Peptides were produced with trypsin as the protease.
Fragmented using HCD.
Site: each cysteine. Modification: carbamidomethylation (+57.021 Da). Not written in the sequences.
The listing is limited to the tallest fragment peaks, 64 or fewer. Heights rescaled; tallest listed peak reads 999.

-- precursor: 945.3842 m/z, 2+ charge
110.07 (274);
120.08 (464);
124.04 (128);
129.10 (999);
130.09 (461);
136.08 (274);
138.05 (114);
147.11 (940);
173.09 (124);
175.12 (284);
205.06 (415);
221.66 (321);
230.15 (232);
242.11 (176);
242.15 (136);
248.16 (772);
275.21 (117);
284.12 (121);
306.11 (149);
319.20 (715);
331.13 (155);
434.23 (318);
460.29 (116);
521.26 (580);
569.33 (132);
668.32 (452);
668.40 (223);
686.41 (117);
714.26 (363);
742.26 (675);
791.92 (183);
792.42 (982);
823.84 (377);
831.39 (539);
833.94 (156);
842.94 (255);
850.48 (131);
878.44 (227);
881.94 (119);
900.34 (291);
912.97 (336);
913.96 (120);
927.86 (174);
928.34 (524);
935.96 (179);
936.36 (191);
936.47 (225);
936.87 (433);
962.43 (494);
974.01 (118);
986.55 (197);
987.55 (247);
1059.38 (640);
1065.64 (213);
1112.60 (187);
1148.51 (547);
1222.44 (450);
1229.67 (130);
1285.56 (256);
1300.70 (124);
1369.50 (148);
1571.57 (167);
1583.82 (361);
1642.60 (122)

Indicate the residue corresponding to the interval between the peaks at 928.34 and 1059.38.
The gap equals 131.04 and corresponds to methionine (M), which has a residue mass of 131.04.

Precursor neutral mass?
Neutral mass: 1888.754 Da; formula: (m/z − 1.00728) × 2.

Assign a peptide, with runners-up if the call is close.
AGDSCNHWMYFSDATK
Confidence: 99%
Close rivals: none

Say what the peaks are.
110.07 is immonium H, 120.08 is immonium F, 129.10 is y1-H2O, 130.09 is y1-NH3, 136.08 is immonium Y, 147.11 is y1, 173.09 is int(AT), 230.15 is y2-H2O, 248.16 is y2, 319.20 is y3, 331.13 is b4, 434.23 is y4, 521.26 is y5, 668.32 is y6, 714.26 is a7, 742.26 is b7, 823.84 is y13++, 831.39 is y7, 900.34 is a8, 928.34 is b8, 936.87 is p-NH3++, 962.43 is y8, 1059.38 is b9, 1148.51 is y9, 1222.44 is b10, 1285.56 is y10, 1369.50 is b11, 1571.57 is b13, 1642.60 is b14

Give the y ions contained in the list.
y1, y2, y3, y4, y5, y6, y7, y8, y9, y10 and y13.